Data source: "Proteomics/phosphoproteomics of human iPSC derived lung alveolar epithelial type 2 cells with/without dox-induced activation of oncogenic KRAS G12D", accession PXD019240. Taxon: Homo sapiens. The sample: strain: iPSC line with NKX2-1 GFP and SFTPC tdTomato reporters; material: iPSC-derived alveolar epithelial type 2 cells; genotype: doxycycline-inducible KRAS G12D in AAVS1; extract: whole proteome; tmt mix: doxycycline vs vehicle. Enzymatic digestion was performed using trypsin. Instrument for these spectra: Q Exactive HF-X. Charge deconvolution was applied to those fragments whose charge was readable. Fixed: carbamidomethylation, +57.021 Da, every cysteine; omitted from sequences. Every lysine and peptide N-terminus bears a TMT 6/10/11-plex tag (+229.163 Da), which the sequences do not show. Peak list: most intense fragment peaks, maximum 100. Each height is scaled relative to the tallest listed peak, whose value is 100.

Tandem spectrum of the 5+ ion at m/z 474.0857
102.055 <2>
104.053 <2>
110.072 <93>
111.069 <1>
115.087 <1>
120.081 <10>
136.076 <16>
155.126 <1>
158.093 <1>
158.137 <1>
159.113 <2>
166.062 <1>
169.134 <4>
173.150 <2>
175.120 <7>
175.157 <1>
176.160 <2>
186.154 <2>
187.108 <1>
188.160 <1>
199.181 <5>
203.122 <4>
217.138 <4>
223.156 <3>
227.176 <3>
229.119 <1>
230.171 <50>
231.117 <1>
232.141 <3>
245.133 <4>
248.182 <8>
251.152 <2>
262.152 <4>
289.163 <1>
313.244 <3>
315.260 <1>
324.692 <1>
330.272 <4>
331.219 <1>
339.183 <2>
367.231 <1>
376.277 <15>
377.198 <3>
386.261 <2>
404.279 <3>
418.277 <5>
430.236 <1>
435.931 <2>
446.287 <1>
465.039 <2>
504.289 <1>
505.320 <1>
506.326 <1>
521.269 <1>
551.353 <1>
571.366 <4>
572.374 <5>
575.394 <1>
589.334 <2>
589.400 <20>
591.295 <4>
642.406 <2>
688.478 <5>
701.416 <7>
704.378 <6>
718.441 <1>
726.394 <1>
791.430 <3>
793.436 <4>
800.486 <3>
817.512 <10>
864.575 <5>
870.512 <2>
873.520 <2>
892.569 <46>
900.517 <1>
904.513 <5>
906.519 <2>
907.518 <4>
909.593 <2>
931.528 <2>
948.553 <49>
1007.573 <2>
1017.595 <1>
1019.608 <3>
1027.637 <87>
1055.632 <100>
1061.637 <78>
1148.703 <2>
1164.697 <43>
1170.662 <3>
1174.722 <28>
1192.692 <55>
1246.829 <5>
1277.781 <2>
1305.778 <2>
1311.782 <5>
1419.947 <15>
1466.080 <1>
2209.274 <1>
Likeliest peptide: TKFGYHIIMVEGRK, probability 0.99
PTMs: only the fixed ones; Molecular formula: C101[13C]12H183N24[15N]3O25S; Monoisotopic mass: 2365.3913 Da; Mass error: +0.4 ppm; Intensity explained: 83%; Bonds covered: 12 of 13; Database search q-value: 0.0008; Protein match: Peptidyl-prolyl cis-trans isomerase NIMA-interacting 4 (PIN4, Q9Y237); Measured neutral mass: 2365.392 Da
Fragment annotation: 1055.632 (b5); 110.072 (immonium H); 1027.637 (a5); 1061.637 (y7); 1192.692 (b6); 230.171 (intact tag); 948.553 (y6); 892.569 (b4); 1164.697 (a6); 1174.722 (y8); 589.400 (y3); 136.076 (immonium Y); 376.277 (y1); 817.512 (y5); 120.081 (immonium F); 701.416 (y4-NH3); 418.277 (b3^2); 199.181 (int. II-CO); 572.374 (y3-NH3); 688.478 (b2); 1311.782 (y9); 864.575 (a4); 217.138 (int. IM-CO); 203.122 (int. MV-CO); 245.133 (int. IM); 800.486 (y5-NH3); 223.156 (int. HI-CO); 227.176 (int. II); 1277.781 (a7); 102.055 (immonium E); 1305.778 (b7); 435.931 (b7^3); 251.152 (int. HI); 931.528 (y6-NH3); 104.053 (immonium M); 331.219 (b1); 231.117 (int. MV); 229.119 (int. VE); 718.441 (y4)